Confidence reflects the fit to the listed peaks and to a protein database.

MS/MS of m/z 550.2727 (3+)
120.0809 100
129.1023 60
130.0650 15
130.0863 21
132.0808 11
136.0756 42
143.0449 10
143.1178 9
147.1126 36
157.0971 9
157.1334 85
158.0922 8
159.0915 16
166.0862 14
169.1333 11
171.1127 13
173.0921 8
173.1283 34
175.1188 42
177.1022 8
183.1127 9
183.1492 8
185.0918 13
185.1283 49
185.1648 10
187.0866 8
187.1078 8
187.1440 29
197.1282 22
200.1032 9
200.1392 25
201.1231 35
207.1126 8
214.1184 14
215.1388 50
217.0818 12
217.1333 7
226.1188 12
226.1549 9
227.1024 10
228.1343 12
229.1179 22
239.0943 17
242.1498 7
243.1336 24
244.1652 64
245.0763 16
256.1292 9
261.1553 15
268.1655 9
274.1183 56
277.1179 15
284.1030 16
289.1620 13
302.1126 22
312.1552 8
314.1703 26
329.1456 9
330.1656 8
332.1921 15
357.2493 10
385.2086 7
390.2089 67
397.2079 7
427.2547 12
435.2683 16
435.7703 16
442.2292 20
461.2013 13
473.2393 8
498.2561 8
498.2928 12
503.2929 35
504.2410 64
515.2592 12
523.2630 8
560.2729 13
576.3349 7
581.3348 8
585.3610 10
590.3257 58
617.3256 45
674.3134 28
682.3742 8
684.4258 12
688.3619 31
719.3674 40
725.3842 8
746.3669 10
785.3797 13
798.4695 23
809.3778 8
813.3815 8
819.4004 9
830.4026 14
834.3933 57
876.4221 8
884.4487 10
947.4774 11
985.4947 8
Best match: SPFEVNVGMALGDANK - almost certain, 99%
PTMs: none; Precursor mass error: +2.2 ppm; Matched intensity: 26%; Cleavages seen: 12 of 15; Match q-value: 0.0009; Taxon: Homo sapiens; Observed mass: 1647.796 Da
Explained peaks: 120.08 immonium F | 129.10 y1-H2O | 130.09 y1-NH3 | 147.11 y1 | 157.10 a2 | 185.09 b2 | 242.15 ALG internal | 261.16 y2 | 332.19 y3 | 442.23 EVNV internal | 461.20 b4 | 473.24 PFEV internal | 504.24 y5 | 560.27 b5 | 617.33 y6 | 674.31 b6 | 688.36 y7 | 813.38 b8-NH3 | 819.40 y8 | 830.40 b8 | 876.42 y9

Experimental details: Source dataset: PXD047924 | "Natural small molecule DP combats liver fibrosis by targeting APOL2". Species: Homo sapiens. Recorded for this sample: strain: LX-2; material: hepatic stellate cell lysate (in vitro labeling); comparison: 10 µM DP-PT probe versus 10 µM DP-PT probe plus 50 µM DP. Proteins were subjected to digestion with trypsin. Instrument = Q Exactive; fragmentation = HCD.